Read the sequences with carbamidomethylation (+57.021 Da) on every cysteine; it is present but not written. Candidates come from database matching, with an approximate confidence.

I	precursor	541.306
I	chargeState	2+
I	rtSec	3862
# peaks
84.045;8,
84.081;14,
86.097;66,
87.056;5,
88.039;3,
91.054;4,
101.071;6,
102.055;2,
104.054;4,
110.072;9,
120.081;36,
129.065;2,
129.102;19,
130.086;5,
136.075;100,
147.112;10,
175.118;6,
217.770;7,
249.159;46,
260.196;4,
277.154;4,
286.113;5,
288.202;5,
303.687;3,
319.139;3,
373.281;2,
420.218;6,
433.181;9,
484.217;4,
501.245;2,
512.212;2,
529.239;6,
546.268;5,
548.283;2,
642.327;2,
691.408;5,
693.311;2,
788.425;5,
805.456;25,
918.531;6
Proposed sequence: YLNGNFLIK, 99%
Modifications: none; Calculated monoisotopic mass: 1080.5968 Da; Matched intensity: 80%; Source protein: Probable bifunctional oligoribonuclease and PAP phosphatase NrnA (nrnA, Q8DTN6); Species: Streptococcus mutans; Observed mass: 1080.597 Da; Stretches of unproven order: G4-F6
Ion assignments: 84.081 is immonium K-NH3; 86.097 is immonium L/I; 87.056 is immonium N; 120.081 is immonium F; 129.102 is y1-H2O; 130.086 is y1-NH3; 136.075 is immonium Y; 147.112 is y1; 249.159 is a2; 260.196 is y2; 277.154 is b2; 286.113 is NGN internal; 319.139 is GNF internal; 373.281 is y3; 433.181 is NGNF internal; 691.408 is y6; 788.425 is y7-NH3; 805.456 is y7; 918.531 is y8

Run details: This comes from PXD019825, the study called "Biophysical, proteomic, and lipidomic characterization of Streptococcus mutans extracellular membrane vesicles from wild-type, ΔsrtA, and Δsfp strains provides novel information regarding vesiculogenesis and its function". Biological source: Streptococcus mutans serotype C. For digestion, trypsin was used. Source instrument: Q Exactive HF.